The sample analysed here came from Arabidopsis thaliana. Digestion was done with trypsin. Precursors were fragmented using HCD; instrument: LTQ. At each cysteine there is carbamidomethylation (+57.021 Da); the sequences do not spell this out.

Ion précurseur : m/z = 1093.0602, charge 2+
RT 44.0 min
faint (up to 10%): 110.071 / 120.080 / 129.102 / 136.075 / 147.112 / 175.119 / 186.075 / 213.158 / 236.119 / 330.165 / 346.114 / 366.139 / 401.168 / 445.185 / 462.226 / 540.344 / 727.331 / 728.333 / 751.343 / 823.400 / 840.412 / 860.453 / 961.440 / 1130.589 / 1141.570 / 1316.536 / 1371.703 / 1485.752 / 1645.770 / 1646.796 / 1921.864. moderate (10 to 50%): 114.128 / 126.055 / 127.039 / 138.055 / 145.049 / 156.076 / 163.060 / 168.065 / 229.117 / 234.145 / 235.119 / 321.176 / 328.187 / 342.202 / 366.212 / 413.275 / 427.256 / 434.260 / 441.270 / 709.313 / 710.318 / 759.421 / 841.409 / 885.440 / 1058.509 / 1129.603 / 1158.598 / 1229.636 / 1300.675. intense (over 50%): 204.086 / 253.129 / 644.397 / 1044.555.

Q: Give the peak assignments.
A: 147.112 = y1 +K, 234.145 = y2 +S, 321.176 = y3 +S, 434.260 = y4 +L, 644.397 = y6 +PI, 759.421 = y7 +D, 1044.555 = y10 +PST, 1158.598 = y11 +N, 1229.636 = y12 +A, 1300.675 = y13 +A, 1371.703 = y14 +A, 1485.752 = y15 +N, 1645.770 = y16 +C, 823.400 = y16++, 229.117 = b2 +ID, 342.202 = b3 +I, 441.270 = b4 +V, 885.440 = b8, 1141.570 = b11 +AAN, 129.102 = y1-H2O, 413.275 = a4, 328.187 = int. DIV, 401.168 = int. PSTD, 427.256 = int. DIVV, 445.185 = int. VCNA

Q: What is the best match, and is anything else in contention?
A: IDIVVCNAAANPSTDPILSSK (very high, 99%)

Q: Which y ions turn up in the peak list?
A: y1, y2, y3, y4, y6, y7, y10, y11, y12, y13, y14, y15 and y16.

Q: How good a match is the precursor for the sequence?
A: Error -1.7 ppm vs. calculated m/z 1093.0621.

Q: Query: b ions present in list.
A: b2, b3, b4, b8 and b11.